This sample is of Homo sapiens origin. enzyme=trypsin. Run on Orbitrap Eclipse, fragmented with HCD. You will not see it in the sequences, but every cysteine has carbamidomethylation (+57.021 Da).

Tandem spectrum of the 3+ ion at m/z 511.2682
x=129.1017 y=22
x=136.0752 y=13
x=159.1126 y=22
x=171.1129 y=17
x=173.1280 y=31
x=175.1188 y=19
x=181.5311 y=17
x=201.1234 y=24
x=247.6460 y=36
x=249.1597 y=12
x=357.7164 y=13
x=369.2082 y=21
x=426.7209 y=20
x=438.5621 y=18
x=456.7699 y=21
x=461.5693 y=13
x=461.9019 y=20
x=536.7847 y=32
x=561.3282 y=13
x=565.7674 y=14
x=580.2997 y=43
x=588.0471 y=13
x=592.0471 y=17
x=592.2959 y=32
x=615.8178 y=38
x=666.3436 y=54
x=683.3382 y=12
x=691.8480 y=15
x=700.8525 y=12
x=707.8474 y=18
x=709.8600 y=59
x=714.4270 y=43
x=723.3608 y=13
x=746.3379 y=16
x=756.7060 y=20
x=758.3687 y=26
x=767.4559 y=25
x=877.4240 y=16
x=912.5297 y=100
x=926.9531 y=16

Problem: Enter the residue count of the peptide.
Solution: It has 14 residues.

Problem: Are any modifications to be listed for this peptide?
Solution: Nope.

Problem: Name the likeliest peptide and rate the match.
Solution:
- LSTASCPTPKVQSR, 99%

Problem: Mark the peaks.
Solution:
a2 173.1280
y1 175.1188
b2 201.1234
y6++ 357.7164
y8++ 456.7699
y9++ 536.7847
y10++ 580.2997
y11++ 615.8178
y12++ 666.3436
y13-H2O++ 700.8525
y13++ 709.8600
y6 714.4270
y8 912.5297

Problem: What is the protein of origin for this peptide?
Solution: Gephyrin (GPHN, Q9NQX3), residues 279 to 292.

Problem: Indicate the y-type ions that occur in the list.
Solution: y1, y6, y8, y9, y10, y11, y12 and y13.

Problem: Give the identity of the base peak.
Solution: The peak at m/z 912.5297 belongs to y8, i.e. the last 8 residues (PTPKVQSR), charge 1+.